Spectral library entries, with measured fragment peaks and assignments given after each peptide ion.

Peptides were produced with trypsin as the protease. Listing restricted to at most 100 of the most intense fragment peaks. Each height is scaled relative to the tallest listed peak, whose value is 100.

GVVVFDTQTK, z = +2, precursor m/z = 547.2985
84.045 [5] [imm. Q-NH3]
84.082 [9] [imm. K-NH3]
86.097 [21]
101.071 [3] [imm. Q]
110.072 [30]
117.347 [2]
117.929 [2]
120.081 [16] [imm. F]
129.102 [100] [a2]
130.086 [5] [y1-NH3]
136.076 [11]
141.091 [2]
147.113 [11] [y1]
149.353 [2]
157.097 [28] [b2]
171.149 [44] [internal VV-CO]
183.149 [4]
199.144 [17] [internal VV]
200.140 [2]
211.144 [23]
219.149 [4]
230.114 [4] [internal TQ]
248.161 [9] [y2]
256.166 [60] [b3]
275.126 [3]
327.241 [3]
358.207 [2] [y3-H2O]
359.191 [3] [y3-NH3]
376.222 [3] [y3]
474.200 [2]
477.268 [31] [y4]
494.884 [2]
592.292 [22] [y5]
721.340 [3]
729.482 [3]
739.362 [77] [y6]
838.430 [33] [y7]
840.442 [4]
845.214 [3]
937.493 [4] [y8]
1016.012 [3]
1080.286 [3]
How sure: firm